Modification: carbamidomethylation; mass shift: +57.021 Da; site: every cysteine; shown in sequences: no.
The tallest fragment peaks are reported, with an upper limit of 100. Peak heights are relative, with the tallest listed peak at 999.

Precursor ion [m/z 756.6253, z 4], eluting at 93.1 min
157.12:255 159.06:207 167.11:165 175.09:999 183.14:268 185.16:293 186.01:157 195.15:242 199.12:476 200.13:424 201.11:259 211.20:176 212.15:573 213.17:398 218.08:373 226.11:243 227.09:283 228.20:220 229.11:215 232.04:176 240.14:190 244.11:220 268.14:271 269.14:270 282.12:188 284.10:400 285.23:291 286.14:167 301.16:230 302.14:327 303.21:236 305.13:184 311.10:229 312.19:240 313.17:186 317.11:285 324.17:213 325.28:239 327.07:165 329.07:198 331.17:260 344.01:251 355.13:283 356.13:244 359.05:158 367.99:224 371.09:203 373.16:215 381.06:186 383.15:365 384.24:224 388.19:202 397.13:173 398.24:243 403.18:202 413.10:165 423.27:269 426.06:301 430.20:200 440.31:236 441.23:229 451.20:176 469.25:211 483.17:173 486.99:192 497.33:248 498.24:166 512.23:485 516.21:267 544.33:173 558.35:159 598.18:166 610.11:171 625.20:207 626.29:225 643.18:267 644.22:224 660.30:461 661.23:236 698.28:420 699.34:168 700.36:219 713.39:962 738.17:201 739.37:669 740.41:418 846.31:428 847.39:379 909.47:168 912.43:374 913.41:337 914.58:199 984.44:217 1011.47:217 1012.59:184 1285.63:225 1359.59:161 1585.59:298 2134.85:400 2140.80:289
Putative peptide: FTTHPNPNVGCVIVKDGEIVGEGYHQR
Posterior probability: 90%
Modifications: only the fixed ones
Precursor error: +0.1 ppm
Intensity explained: 19%
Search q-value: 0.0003
Protein match: Riboflavin biosynthesis protein RibD (ribD, P25539)
Organism: Escherichia coli
Order not fixed by the main ion series: F1-H4, P5-N6, V9-K15, D16-V20, G21-E22, H25-Q26
Peaks accounted for: 175.09 [y1]; 440.31 [y3]; 302.14 [y4++]; 660.30 [y5]; 846.31 [y7]; 1359.59 [y12]; 244.11 [b4++]; 698.28 [b6]; 398.24 [b7++]; 909.47 [b8]; 157.12 [y1-H2O]; 423.27 [y3-NH3]; 643.18 [y5-NH3]; 469.25 [b4-H2O]; 661.23 [y5 M+1]; 699.34 [b6 M+1]

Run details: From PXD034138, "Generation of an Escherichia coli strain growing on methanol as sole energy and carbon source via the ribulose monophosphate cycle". Biological source: Escherichia coli. The sample: material: cells. Proteolytic enzyme: trypsin. Spectra were acquired on Orbitrap Fusion Lumos. Fragments were measured at unit resolution, so match them within 0.5 m/z.